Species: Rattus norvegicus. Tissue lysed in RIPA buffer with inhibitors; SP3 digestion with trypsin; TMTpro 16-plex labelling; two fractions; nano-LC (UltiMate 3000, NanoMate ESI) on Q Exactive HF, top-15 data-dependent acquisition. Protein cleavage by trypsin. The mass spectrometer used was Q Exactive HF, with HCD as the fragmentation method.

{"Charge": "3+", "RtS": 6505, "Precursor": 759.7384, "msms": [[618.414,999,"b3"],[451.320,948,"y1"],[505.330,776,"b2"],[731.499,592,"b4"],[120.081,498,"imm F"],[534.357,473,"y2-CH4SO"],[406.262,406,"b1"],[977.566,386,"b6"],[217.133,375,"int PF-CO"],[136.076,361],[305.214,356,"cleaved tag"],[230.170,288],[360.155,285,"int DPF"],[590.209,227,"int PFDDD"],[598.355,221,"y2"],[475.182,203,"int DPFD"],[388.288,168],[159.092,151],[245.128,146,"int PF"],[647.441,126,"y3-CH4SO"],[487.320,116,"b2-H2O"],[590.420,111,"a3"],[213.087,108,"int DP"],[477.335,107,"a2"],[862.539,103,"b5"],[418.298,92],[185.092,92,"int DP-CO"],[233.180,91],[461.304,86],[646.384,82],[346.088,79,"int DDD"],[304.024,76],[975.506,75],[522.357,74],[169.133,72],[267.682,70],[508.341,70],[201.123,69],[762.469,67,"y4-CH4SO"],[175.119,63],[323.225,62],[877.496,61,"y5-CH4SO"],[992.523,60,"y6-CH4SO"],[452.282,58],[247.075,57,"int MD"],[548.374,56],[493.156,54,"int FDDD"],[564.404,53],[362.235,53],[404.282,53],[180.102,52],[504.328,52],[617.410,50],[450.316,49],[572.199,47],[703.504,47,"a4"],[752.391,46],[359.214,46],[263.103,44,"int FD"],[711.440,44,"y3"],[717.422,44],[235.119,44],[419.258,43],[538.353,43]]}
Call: [TMTpro]-TVILMDPFDDDLM[Oxidation]K[TMTpro] (0.99)
Molecular formula: C89[13C]14H167N17[15N]4O31S2; Calculated mass: 2276.1929 Da; Precursor mass error: +0.2 ppm; Explained intensity: 75%; Backbone bonds with an ion: 9 of 13; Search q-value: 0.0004; Taxon: Rattus norvegicus; Observed mass: 2276.193 Da